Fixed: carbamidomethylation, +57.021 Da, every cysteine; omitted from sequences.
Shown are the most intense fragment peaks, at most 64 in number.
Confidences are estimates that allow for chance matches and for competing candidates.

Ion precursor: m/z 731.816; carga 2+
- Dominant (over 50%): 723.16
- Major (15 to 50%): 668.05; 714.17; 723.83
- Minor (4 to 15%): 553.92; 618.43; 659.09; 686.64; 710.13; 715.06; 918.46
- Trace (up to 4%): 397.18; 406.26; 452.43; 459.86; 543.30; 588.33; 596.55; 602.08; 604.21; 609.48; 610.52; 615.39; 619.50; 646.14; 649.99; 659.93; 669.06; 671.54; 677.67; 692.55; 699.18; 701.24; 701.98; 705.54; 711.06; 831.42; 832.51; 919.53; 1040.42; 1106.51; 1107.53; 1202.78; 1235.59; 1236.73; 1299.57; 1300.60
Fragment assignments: 406.26 [y3 +CVK], 543.30 [y4 +H], 831.42 [y6 +CQ], 918.46 [y7 +S], 1106.51 [y9 +GM], 553.92 [y9++], 1235.59 [y10 +E], 618.43 [y10++], 668.05 [y11++ +V], 397.18 [b4-NH3], 1299.57 [b11-NH3], 723.16 [parent-H2O++], 832.51 [y6 isotope], 919.53 [y7 isotope], 1107.53 [y9 isotope], 1236.73 [y10 isotope], 1300.60 [b11-NH3 isotope]
Potential peptides:
1) QVEGMSCQHCVK (very high, 99%)
Bond coverage: 7 of 11; Species: Bacillus subtilis; Precursor neutral mass: 1461.617 Da

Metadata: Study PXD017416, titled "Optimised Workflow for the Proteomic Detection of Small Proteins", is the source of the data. Derived from Bacillus subtilis subsp. subtilis str. 168. Sample details: strain: 168 trp+; material: cells (intracellular proteins); extract: Lys-C digest; method: LTQ Orbitrap Elite, CID. Ion dissociation was performed by CID. Fragment tolerance: 0.5 m/z.